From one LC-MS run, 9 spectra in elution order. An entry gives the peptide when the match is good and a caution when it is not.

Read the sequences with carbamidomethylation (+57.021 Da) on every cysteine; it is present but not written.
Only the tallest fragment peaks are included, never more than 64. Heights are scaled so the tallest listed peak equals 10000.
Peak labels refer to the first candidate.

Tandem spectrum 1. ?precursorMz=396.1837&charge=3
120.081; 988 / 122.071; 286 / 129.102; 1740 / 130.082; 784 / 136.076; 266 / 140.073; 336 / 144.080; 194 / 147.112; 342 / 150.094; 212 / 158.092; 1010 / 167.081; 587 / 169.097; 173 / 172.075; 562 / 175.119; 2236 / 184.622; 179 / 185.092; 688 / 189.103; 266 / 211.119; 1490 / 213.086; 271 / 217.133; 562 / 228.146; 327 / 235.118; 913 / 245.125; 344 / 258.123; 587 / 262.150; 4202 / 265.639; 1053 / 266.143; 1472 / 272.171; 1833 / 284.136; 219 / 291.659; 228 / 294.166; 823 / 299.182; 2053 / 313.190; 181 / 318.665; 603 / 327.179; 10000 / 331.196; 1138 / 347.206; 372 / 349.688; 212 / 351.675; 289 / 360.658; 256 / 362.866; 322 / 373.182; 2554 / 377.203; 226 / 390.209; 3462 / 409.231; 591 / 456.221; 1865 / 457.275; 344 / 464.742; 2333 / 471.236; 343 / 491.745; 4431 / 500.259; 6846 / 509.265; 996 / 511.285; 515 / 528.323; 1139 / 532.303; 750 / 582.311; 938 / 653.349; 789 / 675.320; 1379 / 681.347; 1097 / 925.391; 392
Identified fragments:
y2 262.150
y3 390.209
y3-NH3 373.182
y1 175.119
b3 299.182
y1-NH3 158.092
y9-H3PO4 2+ 509.265
immonium F 120.081
b8 925.391
y2-NH3 245.125
b3 2+ 150.094
Rank 1: AARPSS[Phospho]FQSR
Assignment confidence: tentative, 60%
Other candidates: AARPS[Phospho]SFQSR, doubtful, 35%
Same sequence; the site is what is uncertain.
Precursor neutral mass: 1185.529 Da

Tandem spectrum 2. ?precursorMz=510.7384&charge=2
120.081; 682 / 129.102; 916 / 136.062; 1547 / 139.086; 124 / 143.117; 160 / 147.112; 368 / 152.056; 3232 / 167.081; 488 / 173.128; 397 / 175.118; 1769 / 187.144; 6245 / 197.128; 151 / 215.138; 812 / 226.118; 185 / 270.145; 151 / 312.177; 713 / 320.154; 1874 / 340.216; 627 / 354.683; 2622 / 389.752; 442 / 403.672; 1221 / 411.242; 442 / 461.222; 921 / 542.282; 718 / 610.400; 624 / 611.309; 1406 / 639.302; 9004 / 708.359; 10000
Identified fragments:
y6-H3PO4 708.359
a2 187.144
y6-H3PO4 2+ 354.683
y1 175.118
y5-H3PO4 611.309
y6 2+ 403.672
b2 215.138
y4 542.282
y2 312.177
y3 411.242
b2-H2O 197.128
Rank 1: TLPS[Phospho]MVHR
Assignment confidence: confident, 99%
Mods: phosphorylation on S4; Precursor neutral mass: 1019.462 Da

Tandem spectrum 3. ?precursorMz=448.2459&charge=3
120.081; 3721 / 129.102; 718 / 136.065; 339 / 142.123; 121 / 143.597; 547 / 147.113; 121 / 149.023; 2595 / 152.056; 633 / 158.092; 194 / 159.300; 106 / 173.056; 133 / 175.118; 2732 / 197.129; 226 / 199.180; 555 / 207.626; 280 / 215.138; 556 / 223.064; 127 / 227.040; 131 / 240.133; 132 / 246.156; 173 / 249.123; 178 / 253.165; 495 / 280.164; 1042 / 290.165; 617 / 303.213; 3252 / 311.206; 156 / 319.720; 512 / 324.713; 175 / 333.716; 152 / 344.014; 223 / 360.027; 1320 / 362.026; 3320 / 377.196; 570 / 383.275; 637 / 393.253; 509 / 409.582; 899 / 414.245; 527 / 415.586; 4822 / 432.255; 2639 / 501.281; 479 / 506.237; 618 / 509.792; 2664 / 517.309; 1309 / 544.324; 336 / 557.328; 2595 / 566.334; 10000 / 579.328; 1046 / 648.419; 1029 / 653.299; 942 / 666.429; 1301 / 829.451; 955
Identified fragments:
y9-H3PO4 2+ 566.334
prec-H3PO4 3+ 415.586
immonium F 120.081
y2 303.213
y1 175.118
y8-H3PO4 2+ 509.792
y3 432.255
b6-H3PO4 666.429
y4 579.328
b3 383.275
y4 2+ 290.165
a2 199.180
y2-NH3 2+ 143.597
y3-H2O 414.245
y3-H2O 2+ 207.626
y1-NH3 158.092
TF internal 249.123
b6-H3PO4 2+ 333.716
Rank 1: ILRLS[Phospho]TFEKR
Assignment confidence: leaning, 70%
Other candidates: ILRLST[Phospho]FEKR, doubtful, 30%
Same sequence; the site is what is uncertain.
Precursor neutral mass: 1341.716 Da

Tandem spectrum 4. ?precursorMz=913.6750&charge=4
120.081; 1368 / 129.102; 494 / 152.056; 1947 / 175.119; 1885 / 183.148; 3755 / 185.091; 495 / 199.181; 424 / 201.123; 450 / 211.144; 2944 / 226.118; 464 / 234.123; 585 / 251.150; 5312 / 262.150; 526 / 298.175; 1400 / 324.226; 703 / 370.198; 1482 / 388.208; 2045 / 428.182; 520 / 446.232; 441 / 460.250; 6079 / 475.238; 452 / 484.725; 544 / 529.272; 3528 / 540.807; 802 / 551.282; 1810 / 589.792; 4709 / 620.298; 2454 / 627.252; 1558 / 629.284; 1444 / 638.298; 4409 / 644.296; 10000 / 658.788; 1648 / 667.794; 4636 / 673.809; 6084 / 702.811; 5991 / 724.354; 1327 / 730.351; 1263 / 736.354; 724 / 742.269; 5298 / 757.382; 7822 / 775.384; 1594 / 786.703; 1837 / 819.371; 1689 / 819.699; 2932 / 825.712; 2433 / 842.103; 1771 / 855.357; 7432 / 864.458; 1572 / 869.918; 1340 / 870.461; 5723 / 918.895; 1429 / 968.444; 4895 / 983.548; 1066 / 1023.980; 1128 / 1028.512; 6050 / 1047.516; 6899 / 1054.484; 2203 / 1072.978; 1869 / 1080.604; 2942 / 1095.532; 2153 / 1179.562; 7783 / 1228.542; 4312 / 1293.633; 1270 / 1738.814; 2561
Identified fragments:
y6-H3PO4 644.296
y7-H3PO4 757.382
y7 855.357
y4 460.250
y8-H3PO4 870.461
b2 251.150
y6 742.269
y8 968.444
y10 2+ 589.792
b23-H2O 2+ 1228.542
PL-CO internal 183.148
y5-H3PO4 529.272
PL internal 211.144
y10-H3PO4 1080.604
b16-H3PO4 1738.814
b10-H3PO4 1095.532
b3 388.208
y1 175.119
b20 2+ 1072.978
PPGGLE internal 551.282
y5 627.252
b3-H2O 370.198
b16 2+ 918.895
SPL internal 298.175
immonium F 120.081
b16-H3PO4 2+ 869.918
b25-H3PO4 2+ 1293.633
b20-H3PO4 2+ 1023.980
y9-H3PO4 983.548
y10-H3PO4 2+ 540.807
PLL internal 324.226
y8 2+ 484.725
y2 262.150
y7 2+ 428.182
PS internal 185.091
QP internal 226.118
b4 475.238
SL internal 201.123
Rank 1: LHHSLS[Phospho]FSGFPSGHHQPPGGLESPLLLDS[Phospho]PTSR
Assignment confidence: tentative, 45%
Other candidates: LHHSLSFS[Phospho]GFPSGHHQPPGGLESPLLLDS[Phospho]PTSR, tentative, 40%; LHHSLSFSGFPS[Phospho]GHHQPPGGLESPLLLDS[Phospho]PTSR, doubtful, 5%; LHHS[Phospho]LSFSGFPSGHHQPPGGLESPLLLDS[Phospho]PTSR, doubtful, 5%
Same sequence; the site is what is uncertain.
Precursor neutral mass: 3650.671 Da

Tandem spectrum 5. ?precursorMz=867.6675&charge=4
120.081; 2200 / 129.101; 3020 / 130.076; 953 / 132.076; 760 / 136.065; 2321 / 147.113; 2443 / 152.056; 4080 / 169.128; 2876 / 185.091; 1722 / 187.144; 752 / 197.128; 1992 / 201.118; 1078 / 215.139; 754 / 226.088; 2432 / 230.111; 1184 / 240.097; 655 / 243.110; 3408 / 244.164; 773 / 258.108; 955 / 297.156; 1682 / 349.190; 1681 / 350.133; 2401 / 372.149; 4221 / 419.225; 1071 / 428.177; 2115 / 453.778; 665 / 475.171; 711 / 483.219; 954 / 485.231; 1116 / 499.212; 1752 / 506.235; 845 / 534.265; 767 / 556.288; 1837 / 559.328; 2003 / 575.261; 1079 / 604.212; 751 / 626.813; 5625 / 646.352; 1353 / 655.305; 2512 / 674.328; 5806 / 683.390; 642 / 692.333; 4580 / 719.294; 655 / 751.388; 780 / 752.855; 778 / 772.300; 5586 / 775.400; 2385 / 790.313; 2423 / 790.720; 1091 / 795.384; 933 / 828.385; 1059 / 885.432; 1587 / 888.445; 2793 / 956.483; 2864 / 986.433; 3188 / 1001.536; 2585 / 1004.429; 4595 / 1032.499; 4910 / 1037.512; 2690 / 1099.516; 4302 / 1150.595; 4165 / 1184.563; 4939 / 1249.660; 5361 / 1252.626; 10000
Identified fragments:
y12 1252.626
y12 2+ 626.813
b7-H2O 772.300
b7-H3PO4 692.333
b10 1099.516
b9 986.433
y1-H2O 129.101
y9 956.483
b10-H3PO4 1001.536
y1 147.113
b7 790.313
SFD internal 350.133
immonium F 120.081
PGSGE internal 428.177
y5 556.288
PGSGEA internal 499.212
PAQ internal 297.156
y4 419.225
GEA internal 258.108
PAQAD internal 483.219
b5-H3PO4 506.235
y10-NH3 2+ 534.265
b5 604.212
b4 475.171
GEA-H2O internal 240.097
Rank 1: S[Phospho]HGLESVPVLPGSGEAGVSFDLPAQADTLHSANK
Assignment confidence: fairly confident, 90%
Mods: phosphorylation on S1; Precursor neutral mass: 3466.641 Da

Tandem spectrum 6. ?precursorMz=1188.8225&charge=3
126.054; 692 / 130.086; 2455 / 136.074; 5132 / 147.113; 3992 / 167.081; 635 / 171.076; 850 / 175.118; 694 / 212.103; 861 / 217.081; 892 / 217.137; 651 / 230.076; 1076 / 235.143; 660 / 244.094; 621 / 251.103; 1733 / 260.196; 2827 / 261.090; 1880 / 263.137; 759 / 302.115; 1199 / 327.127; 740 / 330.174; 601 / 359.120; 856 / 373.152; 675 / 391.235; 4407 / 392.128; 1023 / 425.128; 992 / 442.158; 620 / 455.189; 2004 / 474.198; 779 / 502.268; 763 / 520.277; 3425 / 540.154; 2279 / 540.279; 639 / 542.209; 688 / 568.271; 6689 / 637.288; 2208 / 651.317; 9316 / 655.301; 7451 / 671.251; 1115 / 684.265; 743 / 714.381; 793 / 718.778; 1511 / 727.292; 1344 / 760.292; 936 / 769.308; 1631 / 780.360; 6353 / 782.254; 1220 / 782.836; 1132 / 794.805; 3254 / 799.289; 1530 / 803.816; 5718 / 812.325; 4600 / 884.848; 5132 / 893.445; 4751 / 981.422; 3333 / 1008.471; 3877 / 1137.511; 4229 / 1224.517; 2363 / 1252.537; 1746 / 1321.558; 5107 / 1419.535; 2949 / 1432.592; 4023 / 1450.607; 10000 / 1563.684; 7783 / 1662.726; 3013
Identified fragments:
y12-H3PO4 1450.607
y5 651.317
y13-H3PO4 1563.684
b6 655.301
b5 568.271
y6 780.360
immonium Y 136.074
y11-H3PO4 1321.558
y7 893.445
b15-H2O 2+ 812.325
y3 391.235
y9 1137.511
y1 147.113
y8 1008.471
y4 520.277
b9 981.422
y11 1419.535
y2 260.196
y1-NH3 130.086
b11 1224.517
b6-H2O 637.288
b4 455.189
EM internal 261.090
y10 1252.537
SY internal 251.103
b14-NH3 2+ 769.308
b13-NH3 2+ 718.778
b13 2+ 727.292
ND internal 230.076
MEM internal 392.128
DT internal 217.081
PN internal 212.103
DNE internal 359.120
b2-H2O 171.076
y4-H2O 502.268
YV internal 263.137
PND internal 327.127
YV-CO internal 235.143
a5 540.279
NE internal 244.094
Rank 1: STEHLSPNDNENDTSYVIES[Phospho]DEDLEMEMLK
Assignment confidence: confident, 99%
Mods: phosphorylation on S20; Precursor neutral mass: 3563.446 Da

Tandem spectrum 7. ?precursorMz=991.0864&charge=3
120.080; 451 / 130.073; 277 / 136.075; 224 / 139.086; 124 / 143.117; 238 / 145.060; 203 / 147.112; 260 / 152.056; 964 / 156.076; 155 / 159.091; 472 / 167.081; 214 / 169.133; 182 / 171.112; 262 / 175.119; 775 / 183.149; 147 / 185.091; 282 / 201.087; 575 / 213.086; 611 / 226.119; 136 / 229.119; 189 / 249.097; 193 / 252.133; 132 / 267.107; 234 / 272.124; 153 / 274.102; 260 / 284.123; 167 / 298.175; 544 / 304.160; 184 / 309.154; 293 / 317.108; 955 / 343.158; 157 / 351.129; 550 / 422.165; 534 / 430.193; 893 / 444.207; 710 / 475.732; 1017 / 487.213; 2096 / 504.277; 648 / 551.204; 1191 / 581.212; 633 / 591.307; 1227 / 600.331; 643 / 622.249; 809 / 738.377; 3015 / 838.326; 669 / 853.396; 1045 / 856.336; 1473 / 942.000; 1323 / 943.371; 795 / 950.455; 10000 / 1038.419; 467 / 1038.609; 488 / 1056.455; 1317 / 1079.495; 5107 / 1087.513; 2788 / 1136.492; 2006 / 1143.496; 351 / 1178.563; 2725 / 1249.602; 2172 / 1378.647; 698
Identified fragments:
y8 950.455
y9 1079.495
y6 738.377
y10 1178.563
y11 1249.602
b7 856.336
b9 1056.455
y5 591.307
y7 853.396
y8 2+ 475.732
b8 943.371
y1 175.119
y12 1378.647
b7-H2O 838.326
y4 504.277
b5-H2O 581.212
PD internal 213.086
AE internal 201.087
immonium W 159.091
immonium F 120.080
b10 1143.496
PD-CO internal 185.091
AV internal 171.112
AV-CO internal 143.117
b2 267.107
b2-H2O 249.097
VE internal 229.119
y2 304.160
PDA internal 284.123
AEA internal 272.124
Rank 1: EHNSMWASLSS[Phospho]PDAEAVEPDFSSIER
Assignment confidence: fairly confident, 95%
Mods: phosphorylation on S11; Precursor neutral mass: 2970.237 Da

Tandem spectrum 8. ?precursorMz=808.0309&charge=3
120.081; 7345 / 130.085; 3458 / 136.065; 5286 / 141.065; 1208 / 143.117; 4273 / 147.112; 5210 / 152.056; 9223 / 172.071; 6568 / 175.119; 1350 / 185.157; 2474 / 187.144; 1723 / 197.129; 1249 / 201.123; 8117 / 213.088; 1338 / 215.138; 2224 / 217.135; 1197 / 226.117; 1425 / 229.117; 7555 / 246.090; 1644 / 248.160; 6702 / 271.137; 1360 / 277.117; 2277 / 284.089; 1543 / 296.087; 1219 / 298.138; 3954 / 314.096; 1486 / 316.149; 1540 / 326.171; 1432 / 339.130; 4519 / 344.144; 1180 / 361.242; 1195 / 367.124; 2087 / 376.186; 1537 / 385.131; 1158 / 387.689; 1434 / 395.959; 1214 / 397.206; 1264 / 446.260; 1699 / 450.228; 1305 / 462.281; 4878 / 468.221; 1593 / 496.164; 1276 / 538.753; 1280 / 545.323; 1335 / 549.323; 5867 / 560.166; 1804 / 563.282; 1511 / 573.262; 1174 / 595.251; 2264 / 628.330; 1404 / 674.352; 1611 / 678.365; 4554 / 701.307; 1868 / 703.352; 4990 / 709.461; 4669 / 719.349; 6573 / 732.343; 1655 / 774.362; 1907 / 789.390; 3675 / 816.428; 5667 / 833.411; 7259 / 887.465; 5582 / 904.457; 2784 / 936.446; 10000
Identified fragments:
y8 936.446
a2 201.123
b2 229.117
immonium F 120.081
y2 248.160
y5 549.323
y1 147.112
y6 678.365
b3-H2O 298.138
y7-H2O 789.390
y1-NH3 130.085
b7-H2O 774.362
b3 316.149
VFE internal 376.186
y10-H3PO4 2+ 538.753
b4-H2O 397.206
y3 361.242
VED internal 344.144
Rank 1: VESVFETLVEDS[Phospho]AEEESTLTK
Assignment confidence: leaning, 80%
Other candidates: VESVFET[Phospho]LVEDSAEEESTLTK, doubtful, 10%
Same sequence; the site is what is uncertain.
Precursor neutral mass: 2421.071 Da

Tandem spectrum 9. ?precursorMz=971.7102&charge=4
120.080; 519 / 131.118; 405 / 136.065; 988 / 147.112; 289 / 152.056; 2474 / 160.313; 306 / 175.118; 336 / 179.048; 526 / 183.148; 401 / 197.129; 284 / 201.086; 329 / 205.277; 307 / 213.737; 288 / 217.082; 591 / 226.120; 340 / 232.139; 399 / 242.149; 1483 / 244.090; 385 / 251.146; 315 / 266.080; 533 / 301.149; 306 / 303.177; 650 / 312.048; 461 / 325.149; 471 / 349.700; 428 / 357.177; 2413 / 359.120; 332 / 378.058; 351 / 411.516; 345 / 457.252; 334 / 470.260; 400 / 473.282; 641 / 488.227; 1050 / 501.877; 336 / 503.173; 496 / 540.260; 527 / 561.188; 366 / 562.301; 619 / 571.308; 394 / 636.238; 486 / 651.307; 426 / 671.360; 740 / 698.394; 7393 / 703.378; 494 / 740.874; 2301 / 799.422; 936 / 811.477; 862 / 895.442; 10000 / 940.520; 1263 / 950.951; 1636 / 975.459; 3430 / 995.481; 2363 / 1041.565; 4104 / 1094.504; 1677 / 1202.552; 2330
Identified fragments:
y17 2+ 895.442
y7 698.394
y10 1041.565
b3 357.177
y19 2+ 995.481
y23-H3PO4 2+ 1202.552
y21-H3PO4 2+ 1094.504
y18-H2O 2+ 950.951
b2 242.149
y9 940.520
b7 799.422
y8 811.477
y3 303.177
y5 473.282
SE internal 217.082
b5-NH3 540.260
y13 2+ 703.378
PDGDHN internal 636.238
y7 2+ 349.700
b4 470.260
y2 232.139
QD internal 244.090
PQ internal 226.120
y1 175.118
EA internal 201.086
ATGA internal 301.149
Rank 1: LQDISELLATGAGLSES[Phospho]EAEPDGDHNITELPQAVAGR
Assignment confidence: tentative, 55%
Other candidates: LQDISELLATGAGLS[Phospho]ESEAEPDGDHNITELPQAVAGR, doubtful, 35%
Same sequence; the site is what is uncertain.
Precursor neutral mass: 3882.812 Da

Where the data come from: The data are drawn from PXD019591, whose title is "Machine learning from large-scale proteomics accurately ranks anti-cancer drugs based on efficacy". The sample was obtained from Homo sapiens. Recorded for this sample: material: cancer cell line. Digestion was done with trypsin. Instrument | Q Exactive Plus.